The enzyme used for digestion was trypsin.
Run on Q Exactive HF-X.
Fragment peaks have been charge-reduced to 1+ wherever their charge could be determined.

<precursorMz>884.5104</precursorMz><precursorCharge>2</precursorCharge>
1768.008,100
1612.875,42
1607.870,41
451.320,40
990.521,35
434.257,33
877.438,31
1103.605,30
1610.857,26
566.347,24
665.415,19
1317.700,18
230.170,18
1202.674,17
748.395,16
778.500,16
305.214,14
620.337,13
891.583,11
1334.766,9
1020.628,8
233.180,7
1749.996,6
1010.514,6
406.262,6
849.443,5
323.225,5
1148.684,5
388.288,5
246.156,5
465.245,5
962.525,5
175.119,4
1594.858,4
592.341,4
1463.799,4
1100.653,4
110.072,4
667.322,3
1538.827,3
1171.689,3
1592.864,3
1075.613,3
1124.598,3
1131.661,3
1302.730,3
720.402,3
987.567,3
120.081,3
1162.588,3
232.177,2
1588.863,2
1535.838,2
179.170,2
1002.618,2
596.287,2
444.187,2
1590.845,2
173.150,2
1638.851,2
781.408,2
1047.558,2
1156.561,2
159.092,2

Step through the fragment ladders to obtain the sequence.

The precursor ion (m/z 884.5104, charge 2+) has a neutral mass of 1767.006 Da.

y series (read from the C-terminus; start 19.018, water plus a proton):
y1 451.320: +432.302 = K(+304.21)
y2 566.347: +115.027 = D
y3 665.415: +99.068 = V
y4 778.500: +113.085 = L/I
y5 891.583: +113.083 = L/I
y6 1020.628: +129.045 = E
y7 1148.684: +128.056 = Q
y8 1334.766: +186.082 = W
Subtracting the last y ion from MH+: 433.25 = E with the terminal +304.21

b ladder (N-terminus first), start = proton (1.007):
b1 434.257: +433.250 = E with the terminal +304.21
b2 620.337: +186.080 = W
b3 748.395: +128.058 = Q
b4 877.438: +129.043 = E
b5 990.521: +113.083 = L/I
b6 1103.605: +113.084 = L/I
b7 1202.674: +99.069 = V
b8 1317.700: +115.026 = D
Subtracting water and the last b ion from MH+: 432.30 = K(+304.21)

The spectrum matches [TMTpro]-EWQELLVDK[TMTpro], whose calculated mass is 1767.006 Da. The mass differences alone cannot distinguish L from I.

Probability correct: 99%
Peak identities: 159.092 W immonium | 305.214 cleaved tag | 406.262 a1 | 434.257 b1 | 444.187 internal WQE | 451.320 y1 | 566.347 y2 | 592.341 a2 | 620.337 b2 | 665.415 y3 | 720.402 a3 | 748.395 b3 | 778.500 y4 | 849.443 a4 | 877.438 b4 | 891.583 y5 | 962.525 a5 | 990.521 b5 | 1002.618 y6-H2O | 1020.628 y6 | 1075.613 a6 | 1103.605 b6 | 1131.661 y7-NH3 | 1148.684 y7 | 1202.674 b7 | 1317.700 b8 | 1334.766 y8 | 1768.008 precursor